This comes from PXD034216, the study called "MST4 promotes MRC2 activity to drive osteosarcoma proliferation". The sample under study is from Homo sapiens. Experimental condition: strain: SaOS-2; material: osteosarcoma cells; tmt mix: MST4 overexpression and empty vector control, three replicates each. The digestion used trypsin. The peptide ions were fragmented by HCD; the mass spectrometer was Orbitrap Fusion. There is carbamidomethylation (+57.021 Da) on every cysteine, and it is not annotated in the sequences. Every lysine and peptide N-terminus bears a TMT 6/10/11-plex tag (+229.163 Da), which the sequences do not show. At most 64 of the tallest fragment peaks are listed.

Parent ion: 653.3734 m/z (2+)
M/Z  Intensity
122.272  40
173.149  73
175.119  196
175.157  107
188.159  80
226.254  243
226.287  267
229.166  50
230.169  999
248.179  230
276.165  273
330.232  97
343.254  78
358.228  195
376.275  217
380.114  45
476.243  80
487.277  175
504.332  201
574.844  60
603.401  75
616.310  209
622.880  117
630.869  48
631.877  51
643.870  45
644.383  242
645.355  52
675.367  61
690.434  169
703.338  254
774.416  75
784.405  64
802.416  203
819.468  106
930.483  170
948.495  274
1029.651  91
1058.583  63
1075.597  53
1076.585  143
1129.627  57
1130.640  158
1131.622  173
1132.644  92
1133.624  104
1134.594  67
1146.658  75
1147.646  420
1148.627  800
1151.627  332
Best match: QEESVQK [almost certain]
Mods: only the fixed ones
Molecular formula: C50[13C]8H98N12[15N]2O19
Precursor error: -1.5 ppm
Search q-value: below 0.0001
Residues whose order the peaks leave open: none
Fragment ions:
376.28  y1+
504.33  y2+
603.40  y3+
690.43  y4+
819.47  y5+
358.23  b1+
487.28  b2+
616.31  b3+
703.34  b4+
802.42  b5+
930.48  b6+
784.41  b5-H2O+
330.23  a1+
774.42  a5+
230.17  cleaved tag